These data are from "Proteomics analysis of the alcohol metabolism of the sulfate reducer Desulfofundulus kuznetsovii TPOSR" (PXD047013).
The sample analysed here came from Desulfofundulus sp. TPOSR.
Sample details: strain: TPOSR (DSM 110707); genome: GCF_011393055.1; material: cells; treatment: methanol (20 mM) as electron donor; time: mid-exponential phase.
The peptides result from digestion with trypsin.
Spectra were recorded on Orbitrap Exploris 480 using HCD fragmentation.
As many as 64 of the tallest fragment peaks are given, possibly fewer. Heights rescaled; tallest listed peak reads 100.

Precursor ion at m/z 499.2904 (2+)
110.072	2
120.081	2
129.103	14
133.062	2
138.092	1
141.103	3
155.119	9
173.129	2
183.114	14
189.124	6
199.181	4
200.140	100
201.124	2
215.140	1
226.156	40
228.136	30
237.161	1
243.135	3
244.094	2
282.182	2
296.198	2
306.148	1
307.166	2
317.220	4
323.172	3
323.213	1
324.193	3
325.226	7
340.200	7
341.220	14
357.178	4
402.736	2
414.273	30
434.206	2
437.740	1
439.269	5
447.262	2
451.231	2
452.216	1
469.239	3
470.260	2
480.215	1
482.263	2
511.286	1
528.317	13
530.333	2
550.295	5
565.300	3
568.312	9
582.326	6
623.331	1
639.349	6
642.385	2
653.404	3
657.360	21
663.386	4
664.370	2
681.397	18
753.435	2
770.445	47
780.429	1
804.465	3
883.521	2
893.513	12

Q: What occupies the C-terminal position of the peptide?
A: Alanine, A.

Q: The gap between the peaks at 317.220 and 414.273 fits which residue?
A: Delta = 97.053; match: proline (P) (residue mass 97.053).

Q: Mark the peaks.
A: 200.140 a2, 770.445 y7, 226.156 int. PK, 414.273 y4, 228.136 b2, 657.360 y6, 341.220 b3, 528.317 y5, 340.200 int. NPK, 325.226 int. PKV, 189.124 y2, 639.349 y6-H2O, 439.269 int. NPKV, 317.220 y3, 357.178 int. LEN, 469.239 int. ENPK, 243.135 int. LE, 324.193 b3-NH3, 883.521 y8, 470.260 b4, 244.094 int. EN, 215.140 int. LE-CO, 511.286 y5-NH3, 323.213 b3-H2O

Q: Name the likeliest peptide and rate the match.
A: NLLENPKVA, high, 99%

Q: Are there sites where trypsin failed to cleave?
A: Cleavage did not occur after K7; the total is 1.

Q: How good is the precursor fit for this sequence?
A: Theory gives m/z 499.2875; the error is then +5.9 ppm.

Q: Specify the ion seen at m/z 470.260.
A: Peak at m/z 470.260, assigned b4: the first 4 residues (NLLE), charge 1+.